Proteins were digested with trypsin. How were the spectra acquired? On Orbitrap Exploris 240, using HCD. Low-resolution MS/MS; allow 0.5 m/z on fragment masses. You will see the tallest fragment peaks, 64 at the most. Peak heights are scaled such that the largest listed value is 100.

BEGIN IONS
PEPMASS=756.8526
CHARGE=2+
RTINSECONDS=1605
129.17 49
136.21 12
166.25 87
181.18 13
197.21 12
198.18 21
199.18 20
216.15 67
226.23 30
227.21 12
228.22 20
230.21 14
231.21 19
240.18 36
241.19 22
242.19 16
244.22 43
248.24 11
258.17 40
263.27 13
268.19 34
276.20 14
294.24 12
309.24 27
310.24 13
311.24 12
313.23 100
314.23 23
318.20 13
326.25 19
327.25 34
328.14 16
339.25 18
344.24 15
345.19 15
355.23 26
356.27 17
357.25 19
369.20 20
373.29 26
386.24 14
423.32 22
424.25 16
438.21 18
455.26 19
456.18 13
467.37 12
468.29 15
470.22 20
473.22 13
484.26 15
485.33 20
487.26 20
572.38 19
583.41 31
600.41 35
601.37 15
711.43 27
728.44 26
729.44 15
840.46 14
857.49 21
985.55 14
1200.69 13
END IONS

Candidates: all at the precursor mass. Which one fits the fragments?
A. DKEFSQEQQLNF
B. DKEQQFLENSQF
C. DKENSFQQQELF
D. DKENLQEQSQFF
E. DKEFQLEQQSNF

D fits best. Count the b and y ions that match: 3 for A, 4 for B, 4 for C, 10 for D and 3 for E.

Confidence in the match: high
Peak annotations:
166.25: y1+ +F
313.23: y2+ +F
244.22: b2+ +DK
373.29: b3+ +E
487.26: b4+ +N
600.41: b5+ +L
728.44: b6+ +Q
857.49: b7+ +E
985.55: b8+ +Q
1200.69: b10+ +SQ
423.32: y3-H2O+
226.23: b2-H2O+
355.23: b3-H2O+
470.22: b4-NH3+
583.41: b5-NH3+
711.43: b6-NH3+
840.46: b7-NH3+
216.15: a2+
572.38: a5+
601.37: b5+ M+1
729.44: b6+ M+1